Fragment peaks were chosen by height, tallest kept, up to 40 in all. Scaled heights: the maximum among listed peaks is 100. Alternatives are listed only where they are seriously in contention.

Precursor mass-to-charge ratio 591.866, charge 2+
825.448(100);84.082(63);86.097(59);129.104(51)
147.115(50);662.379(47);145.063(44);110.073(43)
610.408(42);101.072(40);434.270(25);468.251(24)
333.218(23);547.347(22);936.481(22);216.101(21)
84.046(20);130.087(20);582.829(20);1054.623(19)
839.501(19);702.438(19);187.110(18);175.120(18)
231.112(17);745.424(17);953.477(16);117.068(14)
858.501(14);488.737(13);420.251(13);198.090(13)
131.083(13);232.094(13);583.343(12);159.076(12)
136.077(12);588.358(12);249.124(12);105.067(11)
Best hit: KPVLEEQVIK (prob. 0.60)
Measured neutral mass: 1181.717 Da
Ion assignments: 147.115 is y1 | 858.501 is y7 | 1054.623 is y9 | 129.104 is y1-18 | 130.087 is y1-17 | 583.343 is prec-17(2+) | 84.046 is immonium E-18 | 84.082 is immonium K-17 | 86.097 is immonium L/I | 101.072 is immonium Q

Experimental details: The sample was sourced from Homo sapiens. Sample details: strain: HK-2; material: cells; treatment: sodium oxalate. Proteins were digested with trypsin. Data were collected with HCD fragmentation on Q Exactive.